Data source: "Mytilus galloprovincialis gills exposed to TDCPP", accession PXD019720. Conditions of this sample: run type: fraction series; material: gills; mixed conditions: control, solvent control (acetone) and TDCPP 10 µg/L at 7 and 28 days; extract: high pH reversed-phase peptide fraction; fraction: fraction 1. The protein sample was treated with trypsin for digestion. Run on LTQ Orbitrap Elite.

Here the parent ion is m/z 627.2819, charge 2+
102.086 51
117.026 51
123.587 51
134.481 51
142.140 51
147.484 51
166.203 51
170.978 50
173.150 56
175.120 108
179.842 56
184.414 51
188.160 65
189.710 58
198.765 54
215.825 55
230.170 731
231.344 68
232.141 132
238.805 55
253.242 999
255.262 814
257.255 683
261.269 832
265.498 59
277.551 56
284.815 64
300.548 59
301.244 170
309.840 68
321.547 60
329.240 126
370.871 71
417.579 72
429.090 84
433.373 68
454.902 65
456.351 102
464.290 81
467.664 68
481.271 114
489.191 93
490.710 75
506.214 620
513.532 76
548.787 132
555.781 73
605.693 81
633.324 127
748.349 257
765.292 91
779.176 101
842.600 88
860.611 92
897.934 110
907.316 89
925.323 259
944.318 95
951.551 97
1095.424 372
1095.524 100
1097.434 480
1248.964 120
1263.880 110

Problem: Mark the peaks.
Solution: 175.12 [y1]; 232.14 [y2]; 506.21 [y4]; 765.29 [y7]; 925.32 [y8]; 329.24 [b1]; 633.32 [b4]; 748.35 [b5]; 489.19 [y4-NH3]; 907.32 [y8-H2O]; 301.24 [a1]; 230.17 [intact tag]

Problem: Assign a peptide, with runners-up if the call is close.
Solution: (tmt)-VC(cam)SGN(deam)C(cam)NGR - firm

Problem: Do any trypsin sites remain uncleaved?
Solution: No missed sites.

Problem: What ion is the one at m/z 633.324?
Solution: Assignment for m/z 633.324: b4, i.e. the first 4 residues (VCSG), charge 1+.

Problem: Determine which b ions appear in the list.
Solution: b1, b4 and b5.

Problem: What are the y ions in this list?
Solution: y1, y2, y4, y7 and y8.